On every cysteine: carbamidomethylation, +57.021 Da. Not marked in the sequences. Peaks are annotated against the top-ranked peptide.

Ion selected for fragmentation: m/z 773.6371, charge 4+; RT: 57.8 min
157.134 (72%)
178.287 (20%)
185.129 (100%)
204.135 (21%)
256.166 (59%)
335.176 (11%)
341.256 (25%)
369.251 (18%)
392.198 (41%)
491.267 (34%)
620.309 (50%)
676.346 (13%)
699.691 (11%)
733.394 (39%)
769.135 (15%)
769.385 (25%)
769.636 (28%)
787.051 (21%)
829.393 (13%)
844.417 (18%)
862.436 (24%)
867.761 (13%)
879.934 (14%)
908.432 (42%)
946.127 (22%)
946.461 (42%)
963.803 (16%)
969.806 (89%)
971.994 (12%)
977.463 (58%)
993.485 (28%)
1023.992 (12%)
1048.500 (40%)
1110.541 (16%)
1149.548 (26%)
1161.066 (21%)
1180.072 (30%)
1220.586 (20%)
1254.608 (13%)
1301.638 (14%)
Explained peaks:
- y2 +GK, 204.135
- y3 +M, 335.176
- y4 +G, 392.198
- y5 +V, 491.267
- y6 +E, 620.309
- y7 +L, 733.394
- y8 +E, 862.436
- y9 +D, 977.463
- y10 +A, 1048.500
- y11 +T, 1149.548
- y12 +A, 1220.586
- y21^2+, 1110.541
- y22^2+ +T, 1161.066
- y25^3+ +TDW, 908.432
- y26^3+ +I, 946.127
- y27^3+ +A, 969.806
- y28^3+ +A, 993.485
- b2 +LA, 185.129
- b3 +A, 256.166
- b4 +I, 369.251
- b18^2+, 971.994
- b22^2+, 1180.072
- b22^3+, 787.051
- b24^3+ +LE, 867.761
- a2, 157.134
- a4, 341.256
- precursor-18^4+, 769.135
- precursor-17^4+, 769.385
- precursor-17^4+ iso1, 769.636
- y26^3+ iso1, 946.461
Call: LAAITDWTAENVHHAIQATADELEVGMGK (0.98)
PTMs: none
Share of listed intensity explained: 88%
Bonds covered: 17 of 28
Source protein: Glutamate--tRNA ligase (gltX, Q8XBN2)
Taxon: Escherichia coli
Measured neutral mass: 3090.519 Da

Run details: Sample origin: Escherichia coli. Sample conditions: fraction: peptide SEC fraction 6. Cleavage enzyme: trypsin. The spectra come from Orbitrap Fusion Lumos, and fragmentation was by HCD.